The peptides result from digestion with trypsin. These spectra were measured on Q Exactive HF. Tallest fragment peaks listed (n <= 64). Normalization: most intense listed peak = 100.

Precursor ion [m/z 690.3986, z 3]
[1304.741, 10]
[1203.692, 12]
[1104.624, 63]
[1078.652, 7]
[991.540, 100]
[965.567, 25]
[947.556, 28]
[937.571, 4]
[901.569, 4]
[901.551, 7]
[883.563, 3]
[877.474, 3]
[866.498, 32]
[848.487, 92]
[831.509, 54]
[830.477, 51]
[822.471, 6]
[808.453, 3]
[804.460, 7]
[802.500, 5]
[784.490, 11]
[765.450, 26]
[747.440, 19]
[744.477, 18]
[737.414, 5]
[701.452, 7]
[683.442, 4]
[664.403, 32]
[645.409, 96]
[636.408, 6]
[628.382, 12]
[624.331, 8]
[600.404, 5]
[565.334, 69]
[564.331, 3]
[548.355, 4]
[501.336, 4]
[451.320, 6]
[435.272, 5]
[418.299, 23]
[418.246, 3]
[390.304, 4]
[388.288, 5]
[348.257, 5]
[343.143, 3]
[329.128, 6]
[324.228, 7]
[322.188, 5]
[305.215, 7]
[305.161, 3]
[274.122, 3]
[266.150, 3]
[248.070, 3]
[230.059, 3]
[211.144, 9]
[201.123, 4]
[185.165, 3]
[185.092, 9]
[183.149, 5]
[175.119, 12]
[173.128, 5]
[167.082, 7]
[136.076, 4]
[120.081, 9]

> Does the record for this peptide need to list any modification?
Yes, namely a TMTpro tag on the N-terminus, oxidation on M2 and carbamidomethylation on C8.

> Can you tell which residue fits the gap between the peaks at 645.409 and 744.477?
Difference 99.068, in line with valine (V) (residue mass 99.068).

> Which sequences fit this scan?
[TMTpro]-IM[Oxidation]VTTVIC[Carbamidomethyl]SVPLLFR (secure)

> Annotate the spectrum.
175.119 → y1
322.188 → y2
435.272 → y3
548.355 → y4
645.409 → y5
744.477 → y6
831.509 → y7
991.540 → y8
1104.624 → y9
1203.692 → y10
1304.741 → y11
418.299 → b1
565.334 → b2
664.403 → b3
765.450 → b4
866.498 → b5
965.567 → b6
1078.652 → b7
305.161 → y2-NH3
418.246 → y3-NH3
628.382 → y5-NH3
501.336 → b2-CH4SO
600.404 → b3-CH4SO
701.452 → b4-CH4SO
747.440 → b4-H2O
802.500 → b5-CH4SO
848.487 → b5-H2O
901.569 → b6-CH4SO
947.556 → b6-H2O
390.304 → a1
636.408 → a3
937.571 → a6
173.128 → internal VT-CO
183.149 → internal PL-CO
201.123 → internal VT
211.144 → internal PL
230.059 → internal C[Carbamidomethyl]S-H2O
248.070 → internal C[Carbamidomethyl]S
274.122 → internal IC[Carbamidomethyl]
324.228 → internal PLL
120.081 → F immonium
305.215 → tag ion

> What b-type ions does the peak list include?
b1, b2, b3, b4, b5, b6 and b7.